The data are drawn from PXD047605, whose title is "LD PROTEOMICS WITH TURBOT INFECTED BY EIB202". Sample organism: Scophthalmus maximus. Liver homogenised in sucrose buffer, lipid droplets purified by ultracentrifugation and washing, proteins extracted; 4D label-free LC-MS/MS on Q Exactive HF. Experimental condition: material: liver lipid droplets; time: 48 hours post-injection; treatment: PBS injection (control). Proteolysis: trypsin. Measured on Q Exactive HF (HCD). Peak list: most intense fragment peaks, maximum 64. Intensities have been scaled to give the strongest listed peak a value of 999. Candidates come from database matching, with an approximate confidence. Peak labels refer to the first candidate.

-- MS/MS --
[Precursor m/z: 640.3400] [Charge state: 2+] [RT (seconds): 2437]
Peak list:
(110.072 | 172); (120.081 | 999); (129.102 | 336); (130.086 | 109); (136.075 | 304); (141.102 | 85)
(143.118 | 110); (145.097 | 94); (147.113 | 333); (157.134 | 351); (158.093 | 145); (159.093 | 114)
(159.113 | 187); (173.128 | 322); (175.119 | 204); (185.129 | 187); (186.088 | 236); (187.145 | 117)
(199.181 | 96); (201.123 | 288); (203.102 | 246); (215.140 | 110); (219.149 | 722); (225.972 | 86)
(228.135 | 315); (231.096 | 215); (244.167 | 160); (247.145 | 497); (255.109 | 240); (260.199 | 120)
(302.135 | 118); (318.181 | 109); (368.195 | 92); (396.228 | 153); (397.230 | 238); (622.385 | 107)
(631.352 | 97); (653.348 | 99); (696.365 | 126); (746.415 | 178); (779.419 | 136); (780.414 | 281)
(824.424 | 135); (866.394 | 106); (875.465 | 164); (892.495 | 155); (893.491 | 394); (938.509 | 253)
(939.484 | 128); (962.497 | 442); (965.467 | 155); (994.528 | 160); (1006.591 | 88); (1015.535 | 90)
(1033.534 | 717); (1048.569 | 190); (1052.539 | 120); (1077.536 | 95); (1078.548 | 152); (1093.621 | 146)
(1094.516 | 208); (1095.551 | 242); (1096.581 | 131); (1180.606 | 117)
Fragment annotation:
y1 +K 147.113
y2 +L 260.199
y8 875.465
y9 +S 962.497
y10 +A 1033.534
y11 +F 1180.606
b2 +VF 247.145
b3 +A 318.181
y1-H2O 129.102
y1-NH3 130.086
a2 219.149
F immonium 120.081
Rank 1: VFASEMNAGILK
ID confidence: very strong
Modified residues: none; Calculated monoisotopic mass: 1278.6642 Da; Mass error: +1.0 ppm; Intensity explained: 34%; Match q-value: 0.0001; Observed mass: 1278.665 Da; Residues whose order the peaks leave open: E5-I10